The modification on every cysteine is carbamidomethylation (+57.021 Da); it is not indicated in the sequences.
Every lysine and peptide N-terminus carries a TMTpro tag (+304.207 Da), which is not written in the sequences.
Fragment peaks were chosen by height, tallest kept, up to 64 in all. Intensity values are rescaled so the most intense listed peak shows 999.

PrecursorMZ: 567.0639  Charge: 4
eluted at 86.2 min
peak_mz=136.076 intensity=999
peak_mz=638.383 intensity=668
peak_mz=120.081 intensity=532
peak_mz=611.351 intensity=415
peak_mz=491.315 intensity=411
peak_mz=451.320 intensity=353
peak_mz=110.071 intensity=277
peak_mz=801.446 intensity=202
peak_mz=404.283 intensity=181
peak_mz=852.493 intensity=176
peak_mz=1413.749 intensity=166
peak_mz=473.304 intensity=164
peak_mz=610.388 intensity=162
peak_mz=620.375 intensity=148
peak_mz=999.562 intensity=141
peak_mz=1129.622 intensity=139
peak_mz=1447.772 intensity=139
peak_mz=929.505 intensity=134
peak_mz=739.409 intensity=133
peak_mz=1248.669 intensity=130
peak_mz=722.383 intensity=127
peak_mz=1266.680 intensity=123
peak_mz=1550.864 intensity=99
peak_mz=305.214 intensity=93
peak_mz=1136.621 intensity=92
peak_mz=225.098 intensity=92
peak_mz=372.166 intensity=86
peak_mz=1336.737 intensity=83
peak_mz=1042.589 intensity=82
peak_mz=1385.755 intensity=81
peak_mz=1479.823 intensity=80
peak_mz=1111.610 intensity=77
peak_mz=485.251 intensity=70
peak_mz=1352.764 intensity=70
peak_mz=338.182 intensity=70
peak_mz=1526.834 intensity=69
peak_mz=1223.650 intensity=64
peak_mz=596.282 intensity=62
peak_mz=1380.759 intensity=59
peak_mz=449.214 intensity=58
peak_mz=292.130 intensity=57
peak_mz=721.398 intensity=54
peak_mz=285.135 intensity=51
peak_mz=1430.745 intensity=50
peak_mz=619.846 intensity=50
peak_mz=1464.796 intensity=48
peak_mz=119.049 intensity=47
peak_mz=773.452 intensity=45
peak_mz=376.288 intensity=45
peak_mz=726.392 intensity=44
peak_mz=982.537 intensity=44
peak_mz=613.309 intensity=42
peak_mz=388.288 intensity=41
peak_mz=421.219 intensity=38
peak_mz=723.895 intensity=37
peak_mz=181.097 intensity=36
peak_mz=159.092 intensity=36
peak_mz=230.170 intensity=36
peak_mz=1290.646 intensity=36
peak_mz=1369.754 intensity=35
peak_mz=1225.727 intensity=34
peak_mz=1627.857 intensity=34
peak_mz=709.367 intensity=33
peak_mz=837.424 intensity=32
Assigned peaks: y1 +K = 451.320; y2 +C = 611.351; y3 +Q = 739.409; y4 +L = 852.493; y5 +F = 999.562; y6 +H = 1136.621; y7 +S = 1223.650; y8 +L = 1336.737; y9 +Q = 1464.796; y10 +Y = 1627.857; b1 +V = 404.283; b2 +S = 491.315; b3 +F = 638.383; b4 +Y = 801.446; b5 +Q = 929.505; b6 +L = 1042.589; b7 +S = 1129.622; b8 +H = 1266.680; b9 +F = 1413.749; b10 +L = 1526.834; y3-H2O = 721.398; y3-NH3 = 722.383; y5-NH3 = 982.537; y9-NH3 = 1447.772; y9-H2O++ = 723.895; b2-H2O = 473.304; b3-H2O = 620.375; b7-H2O = 1111.610; b8-H2O = 1248.669; a1 = 376.288; a3 = 610.388; a4 = 773.452; a9 = 1385.755; SH internal = 225.098; HF internal = 285.135; YQ internal = 292.130; LSH internal = 338.182; SHF internal = 372.166; LSHF internal = 485.251; imm. H = 110.071; imm. F = 120.081; imm. Y = 136.076; whole tag = 305.214
Plausible peptides:
  VSFYQLSHFLQCK	0.99
PTMs: only the fixed ones
Mass error: -0.4 ppm
Bonds covered: 12 of 12
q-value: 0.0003
Neutral mass: 2264.226 Da
Order taken from the database: none

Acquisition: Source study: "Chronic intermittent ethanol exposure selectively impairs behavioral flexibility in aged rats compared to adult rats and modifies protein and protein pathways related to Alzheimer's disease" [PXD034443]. The sample comes from Rattus norvegicus. Sample details: material: hippocampus; time: aged (70 weeks old at start); tmt mix: ethanol gavage and water gavage rats; fraction: 2. Proteolytic enzyme: trypsin. The mass spectrometer was Q Exactive HF.